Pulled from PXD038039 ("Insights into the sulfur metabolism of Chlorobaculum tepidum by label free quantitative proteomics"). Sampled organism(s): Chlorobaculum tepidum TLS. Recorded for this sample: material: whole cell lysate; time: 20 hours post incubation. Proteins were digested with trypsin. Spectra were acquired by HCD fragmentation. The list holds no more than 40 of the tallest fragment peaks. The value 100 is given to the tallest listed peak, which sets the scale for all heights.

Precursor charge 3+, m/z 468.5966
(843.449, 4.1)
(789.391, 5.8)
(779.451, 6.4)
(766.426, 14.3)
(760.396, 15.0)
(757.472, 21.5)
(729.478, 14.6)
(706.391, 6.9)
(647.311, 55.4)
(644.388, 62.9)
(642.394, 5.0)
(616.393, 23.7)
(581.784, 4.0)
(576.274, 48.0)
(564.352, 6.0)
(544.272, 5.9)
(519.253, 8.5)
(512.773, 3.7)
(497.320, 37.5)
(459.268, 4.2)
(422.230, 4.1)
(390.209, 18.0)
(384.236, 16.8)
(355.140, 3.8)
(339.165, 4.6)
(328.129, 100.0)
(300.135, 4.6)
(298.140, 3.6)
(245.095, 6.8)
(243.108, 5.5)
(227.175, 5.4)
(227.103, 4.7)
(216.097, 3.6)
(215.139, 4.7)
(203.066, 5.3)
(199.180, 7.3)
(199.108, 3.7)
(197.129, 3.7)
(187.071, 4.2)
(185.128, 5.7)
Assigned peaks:
390.209	y(3)
519.253	y(4)
576.274	y(5)
647.311	y(6)
760.396	y(7)
384.236	b(3)
497.320	b(4)
644.388	b(5)
757.472	b(6)
616.393	a(5)
729.478	a(6)
185.128	internal-IA
187.071	internal-GE
216.097	internal-SQ
Peptide candidates:
1. RVQLFIAGESQR [0.99]
Chemical formula: C61H102N20O18; Mass error: -0.1 ppm; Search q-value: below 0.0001; Species: Chlorobaculum tepidum; Observed mass: 1402.768 Da; Residues the ladder does not order: R1-Q3, S10-R12